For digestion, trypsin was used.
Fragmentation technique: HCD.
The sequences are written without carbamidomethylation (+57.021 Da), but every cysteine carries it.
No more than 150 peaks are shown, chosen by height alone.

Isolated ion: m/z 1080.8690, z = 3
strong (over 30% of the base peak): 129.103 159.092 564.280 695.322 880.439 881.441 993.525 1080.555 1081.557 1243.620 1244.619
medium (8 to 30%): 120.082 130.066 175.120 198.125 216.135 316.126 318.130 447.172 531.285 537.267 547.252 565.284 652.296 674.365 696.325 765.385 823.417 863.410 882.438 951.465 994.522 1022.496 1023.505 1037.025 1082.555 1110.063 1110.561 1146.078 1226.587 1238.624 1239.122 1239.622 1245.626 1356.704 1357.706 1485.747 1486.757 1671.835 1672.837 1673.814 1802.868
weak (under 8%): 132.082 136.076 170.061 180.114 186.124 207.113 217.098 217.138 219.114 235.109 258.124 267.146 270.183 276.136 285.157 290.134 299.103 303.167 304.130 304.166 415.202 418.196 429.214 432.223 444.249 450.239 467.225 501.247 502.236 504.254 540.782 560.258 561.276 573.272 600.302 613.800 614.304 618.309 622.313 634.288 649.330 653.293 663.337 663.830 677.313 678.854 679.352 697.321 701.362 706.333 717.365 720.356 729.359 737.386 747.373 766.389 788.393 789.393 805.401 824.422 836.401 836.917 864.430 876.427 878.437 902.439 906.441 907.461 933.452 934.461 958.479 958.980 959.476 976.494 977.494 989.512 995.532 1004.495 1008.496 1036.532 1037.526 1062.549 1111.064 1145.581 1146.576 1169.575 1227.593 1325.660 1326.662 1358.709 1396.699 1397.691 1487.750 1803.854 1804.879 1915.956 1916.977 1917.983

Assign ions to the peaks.
120.08  imm F
136.08  imm Y
159.09  imm W
175.12  y1
186.12  internal GK
198.13  internal SK-H2O
207.11  a2
216.14  internal SK
217.10  b2-H2O
217.14  internal SK 13C
219.11  internal AF
235.11  b2
258.12  internal WA
270.18  internal GVL
276.14  internal AFG
285.16  internal SSK-H2O
290.13  internal MW-CO
303.17  internal SSK
304.13  b3-H2O
304.17  y2
318.13  internal MW
415.20  internal DIW
418.20  internal SKSD
429.21  internal WEI
432.22  b4-H2O
444.25  internal KSDI
447.17  internal MWE
450.24  b4
467.23  y3
537.27  b5
540.78  y9++
547.25  y4-NH3
560.26  internal LMWE
564.28  y4
565.28  y4 13C
613.80  b11++
614.30  b11++ 13C
622.31  y10++
634.29  b6-H2O
652.30  b6
653.29  b6 13C
663.34  b12++
677.31  y5-H2O
678.85  y11++
679.35  y11++ 13C
695.32  y5
696.33  y5 13C
737.39  a7
747.37  b7-H2O
765.39  b7
766.39  b7 13C
805.40  y6-H2O
823.42  y6
824.42  y6 13C
863.41  y7-NH3
878.44  b15++
880.44  y7
881.44  y7 13C
882.44  y7 13C2
933.45  b8-H2O
951.47  b8
958.48  y15++
958.98  y15++ 13C
959.48  y15++ 13C2
976.49  y8-NH3
977.49  y8-NH3 13C
993.53  y8
994.52  y8 13C
995.53  y8 13C2
1004.50  b9-H2O
1022.50  b9
1023.51  b9 13C
1036.53  y17++
1037.03  y17++ 13C
1037.53  y17++ 13C2
1062.55  y9-H2O
1110.06  y18++
1110.56  y18++ 13C
1111.06  y18++ 13C2
1145.58  y19++
1146.08  y19++ 13C
1146.58  y19++ 13C2
1169.58  b10
1226.59  b11
1227.59  b11 13C
1238.62  y20++
1239.12  y20++ 13C
1239.62  y20++ 13C2
1243.62  y10
1244.62  y10 13C
1245.63  y10 13C2
1325.66  b12
1326.66  b12 13C
1356.70  y11
1357.71  y11 13C
1358.71  y11 13C2
1485.75  y12
1486.76  y12 13C
1487.75  y12 13C2
1671.84  y13
1672.84  y13 13C
1802.87  y14
1915.96  y15

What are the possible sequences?
FSSKSDIWAFGVLMWEIYSLGKMPYER, probability 0.99

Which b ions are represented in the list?
b2, b4, b5, b6, b7, b8, b9, b10, b11, b12 and b15.

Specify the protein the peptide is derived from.
Tyrosine-protein kinase BTK (BTK, Q06187), residues 574 to 600.